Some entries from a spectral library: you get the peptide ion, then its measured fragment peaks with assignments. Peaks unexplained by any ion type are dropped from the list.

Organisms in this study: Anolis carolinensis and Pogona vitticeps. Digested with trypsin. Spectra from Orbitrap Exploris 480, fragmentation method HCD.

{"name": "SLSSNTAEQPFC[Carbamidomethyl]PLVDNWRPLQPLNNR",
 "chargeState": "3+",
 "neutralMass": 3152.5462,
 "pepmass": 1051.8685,
 "ms2": {"120.081": [3, "immonium F"], "173.129": [9, "a2"], "175.119": [4, "y1"], "201.124": [6, "b2"], "216.099": [3, "int(NT)"], "270.144": [1, "b3-18"], "288.157": [2, "b3"], "357.181": [2, "b4-18"], "390.164": [2, "int(SSNT)"], "405.160": [2, "int(PFC[Carbamidomethyl])"], "416.179": [2, "int(NTAE)"], "471.222": [1, "b5-18"], "572.260": [2, "b6-18"], "573.252": [3, "b6-17"], "590.269": [3, "b6"], "613.341": [3, "y5"], "643.307": [2, "b7-18"], "644.301": [2, "b7-17"], "647.362": [1, "y10^2"], "661.309": [1, "b7"], "704.386": [15, "y11^2"], "761.906": [6, "y12^2"], "772.352": [3, "b8-18"], "773.336": [2, "b8-17"], "790.365": [2, "b8"], "811.432": [3, "y13^2"], "901.398": [1, "b9-17"], "916.504": [16, "y15^2"], "951.541": [5, "y8"], "996.515": [9, "y16^2"], "1070.067": [5, "y17^2"], "1109.565": [2, "y18-18^2"], "1110.069": [6, "y18-17^2"], "1118.585": [100, "y18^2"], "1173.607": [6, "y19-18^2"], "1174.097": [17, "y19-17^2"], "1182.610": [16, "y19^2"], "1238.623": [8, "y20-17^2"], "1247.132": [22, "y20^2"], "1274.131": [2, "y21-17^2"], "1282.649": [20, "y21^2"], "1324.659": [3, "y22-17^2"], "1390.207": [3, "y23^2"], "1390.702": [6, "y23^2 isotope"], "1407.757": [4, "y11"], "1433.719": [2, "y24^2"], "1468.694": [2, "y25-17^2"], "1477.237": [4, "y25^2"]}}
P(correct): 0.90

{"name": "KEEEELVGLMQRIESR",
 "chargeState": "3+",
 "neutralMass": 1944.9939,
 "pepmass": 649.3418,
 "ms2": {"171.113": [7, "int(GL)"], "175.119": [11, "y1"], "240.135": [15, "b2-18"], "241.082": [4, "int(EE-18)"], "258.145": [6, "b2"], "259.093": [5, "int(EE)"], "262.152": [25, "y2"], "545.298": [13, "y9^2"], "594.828": [12, "y10^2"], "643.340": [7, "precursor-18^3"], "643.665": [46, "precursor-17^3"], "651.370": [16, "y11^2"], "715.897": [22, "y12^2"], "771.420": [6, "y6-17"], "780.417": [26, "y13^2"], "835.926": [6, "y14-18^2"], "844.938": [85, "y14^2"], "900.455": [14, "y15-18^2"], "909.459": [100, "y15^2"], "914.454": [10, "b8"]}}
P(correct): 0.99